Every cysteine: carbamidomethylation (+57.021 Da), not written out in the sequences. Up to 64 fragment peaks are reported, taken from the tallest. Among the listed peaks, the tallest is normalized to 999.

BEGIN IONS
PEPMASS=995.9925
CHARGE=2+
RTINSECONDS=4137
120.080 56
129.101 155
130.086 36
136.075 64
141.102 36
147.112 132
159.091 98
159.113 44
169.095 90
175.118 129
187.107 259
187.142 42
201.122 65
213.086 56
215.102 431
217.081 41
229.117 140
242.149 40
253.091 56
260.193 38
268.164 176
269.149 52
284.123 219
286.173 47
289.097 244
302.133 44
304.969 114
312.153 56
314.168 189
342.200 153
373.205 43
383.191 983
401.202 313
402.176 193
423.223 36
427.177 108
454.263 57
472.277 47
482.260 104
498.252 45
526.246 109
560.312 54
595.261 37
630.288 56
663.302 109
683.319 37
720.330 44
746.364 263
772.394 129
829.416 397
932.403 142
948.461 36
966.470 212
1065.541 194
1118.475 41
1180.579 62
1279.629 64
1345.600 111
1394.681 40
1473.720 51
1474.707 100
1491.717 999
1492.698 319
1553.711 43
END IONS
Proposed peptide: VDVSVPDVDVHGPDWNLK
Chance of being right: 99%
Lower-ranked matches: none
PTMs: none; Elemental formula: C89H135N23O29; Theoretical neutral mass: 1989.9796 Da; Precursor error: -4.6 ppm; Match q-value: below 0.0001; Protein match: AHNAK nucleoprotein (Ahnak, E9Q616); Position in protein: 979-996; Residues whose order the peaks leave open: V1-D2, P13-D14, W15-N16
Matched peaks: y1 at 147.112 | y2 at 260.193 | y4 at 560.312 | y6 at 772.394 | y7 at 829.416 | y8 at 966.470 | y9 at 1065.541 | y10 at 1180.579 | y11 at 1279.629 | y12 at 1394.681 | y13 at 1491.717 | y13^2 at 746.364 | b2 at 215.102 | b3 at 314.168 | b4 at 401.202 | y1-H2O at 129.101 | y1-NH3 at 130.086 | y8-H2O at 948.461 | y13-H2O at 1473.720 | y13-NH3 at 1474.707 | b4-H2O at 383.191 | b5-H2O at 482.260 | a2 at 187.107 | a3 at 286.173 | a4 at 373.205 | internal PD at 213.086 | internal DVS-H2O at 284.123 | internal DVS at 302.133 | internal VPD at 312.153 | internal PDVD at 427.177 | internal PDVDV at 526.246 | internal PDVDVH at 663.302 | imm(W) at 159.091

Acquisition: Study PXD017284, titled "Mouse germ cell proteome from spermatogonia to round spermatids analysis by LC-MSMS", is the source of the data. In terms of species, the sample is from Mus musculus. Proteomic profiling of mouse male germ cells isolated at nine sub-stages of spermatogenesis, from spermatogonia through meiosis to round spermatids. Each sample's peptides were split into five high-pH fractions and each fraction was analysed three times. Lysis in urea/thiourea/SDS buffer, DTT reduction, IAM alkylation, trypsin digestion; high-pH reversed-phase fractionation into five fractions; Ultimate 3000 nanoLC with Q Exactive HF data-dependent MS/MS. Sample conditions: material: male germ cells; fraction: fraction 1. Peptides were generated by digestion with trypsin. Precursors were fragmented using HCD; instrument: Q Exactive HF.